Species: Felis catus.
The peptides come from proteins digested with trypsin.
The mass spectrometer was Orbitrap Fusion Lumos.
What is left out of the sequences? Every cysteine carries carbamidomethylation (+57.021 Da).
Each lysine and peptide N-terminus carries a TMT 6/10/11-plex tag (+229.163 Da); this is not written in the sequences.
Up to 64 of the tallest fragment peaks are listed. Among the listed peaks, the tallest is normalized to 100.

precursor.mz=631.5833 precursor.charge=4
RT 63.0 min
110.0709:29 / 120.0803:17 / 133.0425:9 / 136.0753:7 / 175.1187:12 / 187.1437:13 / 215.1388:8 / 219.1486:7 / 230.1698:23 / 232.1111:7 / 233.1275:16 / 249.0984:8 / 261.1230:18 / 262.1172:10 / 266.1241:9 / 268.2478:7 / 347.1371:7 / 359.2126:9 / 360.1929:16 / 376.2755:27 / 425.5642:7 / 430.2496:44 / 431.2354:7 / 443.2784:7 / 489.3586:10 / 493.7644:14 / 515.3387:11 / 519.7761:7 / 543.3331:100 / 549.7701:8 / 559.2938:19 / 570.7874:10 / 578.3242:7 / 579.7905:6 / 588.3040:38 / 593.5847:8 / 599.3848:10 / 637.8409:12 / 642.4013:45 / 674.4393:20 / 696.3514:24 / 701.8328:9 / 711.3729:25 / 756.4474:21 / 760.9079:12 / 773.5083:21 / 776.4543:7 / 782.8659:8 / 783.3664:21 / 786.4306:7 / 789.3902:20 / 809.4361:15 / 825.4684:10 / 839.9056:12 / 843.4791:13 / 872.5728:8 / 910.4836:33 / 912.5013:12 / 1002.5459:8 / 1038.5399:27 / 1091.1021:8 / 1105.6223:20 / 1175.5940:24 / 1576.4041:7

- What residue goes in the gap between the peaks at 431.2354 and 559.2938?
  A gap of 128.0584 fits glutamine (Q), residue mass 128.0586.

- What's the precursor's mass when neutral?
  2522.304 Da = 4 × (m/z − 1.00728).

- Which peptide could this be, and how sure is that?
  EAIVNSCVFVHQTLHQANAR
Est. probability: 99%

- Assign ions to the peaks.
  175.1187 y1
431.2354 y4
559.2938 y5
696.3514 y6
809.4361 y7
910.4836 y8
1038.5399 y9
519.7761 y9^2
1175.5940 y10
588.3040 y10^2
637.8409 y11^2
425.5642 y11^3
711.3729 y12^2
760.9079 y13^2
359.2126 b1
430.2496 b2
543.3331 b3
642.4013 b4
756.4474 b5
843.4791 b6
579.7905 y10-NH3^2
825.4684 b6-H2O
515.3387 a3
187.1437 internal TL-CO
215.1388 internal TL
266.1241 internal HQ
347.1371 internal SCV
110.0709 Imm-H
120.0803 Imm-F
133.0425 Imm-C(cam)
230.1698 cleaved tag

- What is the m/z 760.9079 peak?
  It is y13^2 at m/z 760.9079: the last 13 residues (VFVHQTLHQANAR), charge 2+.